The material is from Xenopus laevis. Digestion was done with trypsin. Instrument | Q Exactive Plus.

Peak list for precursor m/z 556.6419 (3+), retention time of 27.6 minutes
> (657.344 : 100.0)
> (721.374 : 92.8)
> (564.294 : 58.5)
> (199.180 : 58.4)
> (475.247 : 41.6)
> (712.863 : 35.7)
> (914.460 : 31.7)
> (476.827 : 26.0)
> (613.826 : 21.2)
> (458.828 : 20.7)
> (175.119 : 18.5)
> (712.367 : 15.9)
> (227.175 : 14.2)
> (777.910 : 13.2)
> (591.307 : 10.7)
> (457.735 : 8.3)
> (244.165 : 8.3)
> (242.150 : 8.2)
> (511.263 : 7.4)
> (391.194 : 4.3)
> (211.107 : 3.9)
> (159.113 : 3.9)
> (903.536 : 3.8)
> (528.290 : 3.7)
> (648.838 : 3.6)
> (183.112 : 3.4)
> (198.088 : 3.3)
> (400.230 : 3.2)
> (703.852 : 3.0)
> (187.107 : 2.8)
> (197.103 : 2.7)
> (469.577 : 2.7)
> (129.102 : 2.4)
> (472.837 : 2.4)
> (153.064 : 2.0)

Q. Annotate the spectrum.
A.
y1 +R	175.119
y3 +SE	391.194
y5 +SI	591.307
y8 +PPE	914.460
y8^2	457.735
y10^2 +GR	564.294
y11^2 +V	613.826
y12^2 +S	657.344
y13^2 +Q	721.374
y14^2 +L	777.910
b2 +LL	227.175
y12-NH3^2	648.838
y13-H2O^2	712.367
y13-NH3^2	712.863
a2	199.180
int. SV-CO	159.113
int. SV	187.107
int. LQ	242.150
int. SVGR	400.230

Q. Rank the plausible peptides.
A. {"LLQSVGRPPESISER": 0.99}

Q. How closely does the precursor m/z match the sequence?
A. The error is +2.2 ppm relative to the theoretical m/z of 556.6407.

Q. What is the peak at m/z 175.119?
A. Ion y1 is the peak at m/z 175.119: the last residue (R), charge 1+.